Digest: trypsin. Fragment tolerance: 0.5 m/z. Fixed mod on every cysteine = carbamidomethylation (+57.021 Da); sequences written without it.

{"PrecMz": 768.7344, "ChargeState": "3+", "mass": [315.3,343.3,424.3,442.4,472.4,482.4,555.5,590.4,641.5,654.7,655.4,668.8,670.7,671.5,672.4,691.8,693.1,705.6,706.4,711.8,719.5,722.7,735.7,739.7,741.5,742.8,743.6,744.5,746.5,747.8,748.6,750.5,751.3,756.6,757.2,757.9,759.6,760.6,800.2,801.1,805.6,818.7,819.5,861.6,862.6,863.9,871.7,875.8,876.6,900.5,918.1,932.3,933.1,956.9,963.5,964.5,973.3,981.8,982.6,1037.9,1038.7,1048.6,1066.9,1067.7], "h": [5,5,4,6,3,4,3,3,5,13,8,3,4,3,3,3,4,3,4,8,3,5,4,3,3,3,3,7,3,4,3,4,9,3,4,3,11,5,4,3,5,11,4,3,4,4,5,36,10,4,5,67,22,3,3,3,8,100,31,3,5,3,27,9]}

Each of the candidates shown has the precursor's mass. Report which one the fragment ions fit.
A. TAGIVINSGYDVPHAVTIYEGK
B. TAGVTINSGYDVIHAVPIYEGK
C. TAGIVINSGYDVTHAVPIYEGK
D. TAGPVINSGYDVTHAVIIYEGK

C (TAGIVINSGYDVTHAVPIYEGK). b and y ions that find a matching peak: 12 for A, 11 for B, 16 for C and 6 for D.

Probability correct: 0.99
Annotation: y18^2+ at 981.8, y17^2+ at 932.3, y16^2+ at 875.8, y20^2+ at 1066.9, y15^2+ at 818.7, y20^3+ at 711.8, b5 at 442.4, y7 at 805.6, b4 at 343.3, b5-18 at 424.3, y6 at 706.4, b6 at 555.5, y13^2+ at 746.5, b8 at 756.6